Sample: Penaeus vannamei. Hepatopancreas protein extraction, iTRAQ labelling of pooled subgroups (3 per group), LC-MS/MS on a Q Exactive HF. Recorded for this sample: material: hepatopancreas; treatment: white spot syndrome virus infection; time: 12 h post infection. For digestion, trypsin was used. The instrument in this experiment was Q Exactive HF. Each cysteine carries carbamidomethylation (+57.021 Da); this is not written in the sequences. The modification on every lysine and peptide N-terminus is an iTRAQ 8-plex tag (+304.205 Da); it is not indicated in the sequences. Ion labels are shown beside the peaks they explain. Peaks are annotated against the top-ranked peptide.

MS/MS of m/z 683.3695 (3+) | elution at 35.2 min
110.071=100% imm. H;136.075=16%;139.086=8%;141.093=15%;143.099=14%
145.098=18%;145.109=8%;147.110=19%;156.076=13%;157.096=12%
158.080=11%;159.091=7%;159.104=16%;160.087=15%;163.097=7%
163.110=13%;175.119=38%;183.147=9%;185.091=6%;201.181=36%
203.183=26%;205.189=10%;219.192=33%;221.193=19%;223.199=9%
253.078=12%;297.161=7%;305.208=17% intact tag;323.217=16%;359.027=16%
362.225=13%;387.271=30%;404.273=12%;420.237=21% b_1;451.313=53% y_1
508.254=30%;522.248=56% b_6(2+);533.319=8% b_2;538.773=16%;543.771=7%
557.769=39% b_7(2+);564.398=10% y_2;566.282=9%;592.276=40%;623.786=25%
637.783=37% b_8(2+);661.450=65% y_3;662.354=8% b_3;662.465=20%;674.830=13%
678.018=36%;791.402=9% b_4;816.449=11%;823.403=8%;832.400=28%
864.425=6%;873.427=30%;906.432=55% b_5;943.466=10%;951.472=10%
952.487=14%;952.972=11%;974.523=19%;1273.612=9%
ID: DLEEDHACIPLK [99%]
Calculated monoisotopic mass: 2047.0870 Da; Share of listed intensity explained: 36%; Order not shown by the fragments: none